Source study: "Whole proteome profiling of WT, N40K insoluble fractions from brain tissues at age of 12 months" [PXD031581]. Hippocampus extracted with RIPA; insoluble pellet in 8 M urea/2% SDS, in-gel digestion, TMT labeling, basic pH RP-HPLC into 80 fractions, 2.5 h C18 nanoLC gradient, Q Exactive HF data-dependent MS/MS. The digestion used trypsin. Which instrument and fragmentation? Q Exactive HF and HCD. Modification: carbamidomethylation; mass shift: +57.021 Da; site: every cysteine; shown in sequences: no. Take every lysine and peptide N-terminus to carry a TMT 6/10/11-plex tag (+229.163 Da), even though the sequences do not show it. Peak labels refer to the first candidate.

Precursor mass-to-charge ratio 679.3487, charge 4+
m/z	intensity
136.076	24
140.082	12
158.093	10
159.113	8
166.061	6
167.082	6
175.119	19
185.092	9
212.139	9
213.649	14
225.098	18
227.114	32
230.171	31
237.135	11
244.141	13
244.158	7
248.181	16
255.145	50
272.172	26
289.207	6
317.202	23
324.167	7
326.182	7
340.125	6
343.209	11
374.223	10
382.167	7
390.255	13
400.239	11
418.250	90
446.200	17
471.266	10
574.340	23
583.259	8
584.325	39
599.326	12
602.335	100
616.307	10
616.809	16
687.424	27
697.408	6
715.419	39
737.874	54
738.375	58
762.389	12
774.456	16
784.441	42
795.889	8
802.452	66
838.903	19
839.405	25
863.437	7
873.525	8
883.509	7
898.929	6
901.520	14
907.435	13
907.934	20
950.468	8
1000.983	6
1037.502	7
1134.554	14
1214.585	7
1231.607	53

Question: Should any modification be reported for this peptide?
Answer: No, there is none to report.

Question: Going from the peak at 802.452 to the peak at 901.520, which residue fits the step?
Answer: The difference is 99.068, which corresponds to valine (V), residue mass 99.068.

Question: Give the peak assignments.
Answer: 175.119 y1 +R, 272.172 y2 +P, 343.209 y3 +A, 471.266 y4 +Q, 599.326 y5 +Q, 762.389 y6 +Y, 863.437 y7 +T, 950.468 y8 +S, 1037.502 y9 +S, 1134.554 y10 +P, 1231.607 y11 +P, 616.307 y11^2, 737.874 y13^2 +SR, 838.903 y15^2 +SD, 907.435 y16^2 +H, 317.202 b1 +S, 418.250 b2 +T, 602.335 b4 +PS, 715.419 b5 +L, 802.452 b6 +S, 901.520 b7 +V, 158.093 y1-NH3, 255.145 y2-NH3, 326.182 y3-NH3, 1214.585 y11-NH3, 400.239 b2-H2O, 584.325 b4-H2O, 697.408 b5-H2O, 784.441 b6-H2O, 883.509 b7-H2O, 289.207 a1, 390.255 a2, 574.340 a4, 687.424 a5, 774.456 a6, 873.525 a7, 167.082 internal-PS-H2O, 185.092 internal-PS, 225.098 internal-HS, 237.135 internal-VH, 244.141 internal-SR, 324.167 internal-SVH, 340.125 internal-HSD, 446.200 internal-SDSR, 136.076 immonium Y, 230.171 tag ion, 738.375 y13^2+i, 839.405 y15^2+i, 907.934 y16^2+i

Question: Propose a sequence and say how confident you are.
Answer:
  STPSLSVHSDSRPPSSTYQQAPR: 99%

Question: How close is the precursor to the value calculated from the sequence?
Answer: From the calculated m/z, 679.3478, an error of +1.3 ppm follows.